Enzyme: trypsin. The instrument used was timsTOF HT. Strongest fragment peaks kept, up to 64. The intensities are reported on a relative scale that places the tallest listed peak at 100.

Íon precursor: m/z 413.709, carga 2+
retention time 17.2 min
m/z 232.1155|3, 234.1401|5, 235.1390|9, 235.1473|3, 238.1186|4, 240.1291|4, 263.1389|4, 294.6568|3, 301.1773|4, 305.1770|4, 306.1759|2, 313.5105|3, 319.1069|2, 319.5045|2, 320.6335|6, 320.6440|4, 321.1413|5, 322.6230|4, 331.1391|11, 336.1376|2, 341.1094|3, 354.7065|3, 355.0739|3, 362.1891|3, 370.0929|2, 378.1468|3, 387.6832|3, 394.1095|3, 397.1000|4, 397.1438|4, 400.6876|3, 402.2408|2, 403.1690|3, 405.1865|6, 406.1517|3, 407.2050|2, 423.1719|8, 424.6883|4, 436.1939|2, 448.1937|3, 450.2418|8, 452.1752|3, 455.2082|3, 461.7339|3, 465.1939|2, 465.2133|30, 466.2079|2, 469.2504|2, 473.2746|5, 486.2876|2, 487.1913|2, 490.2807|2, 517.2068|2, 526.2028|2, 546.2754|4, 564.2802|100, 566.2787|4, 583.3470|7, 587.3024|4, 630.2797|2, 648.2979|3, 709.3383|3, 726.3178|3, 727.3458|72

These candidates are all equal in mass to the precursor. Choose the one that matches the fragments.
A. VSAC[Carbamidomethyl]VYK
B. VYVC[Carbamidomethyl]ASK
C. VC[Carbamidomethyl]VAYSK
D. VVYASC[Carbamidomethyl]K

The answer is B, VYVC[Carbamidomethyl]ASK. Matching b and y ions: 1 for A, 4 for B, 1 for C and 2 for D.

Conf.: 98%
Annotation: a2 235.1473 | b2 263.1389 | internal-C[Carbamidomethyl]AS 319.1069 | internal-YVC[Carbamidomethyl] 423.1719 | y4 465.2133 | y5-H2O 546.2754 | y5 564.2802 | y6-H2O 709.3383 | y6 727.3458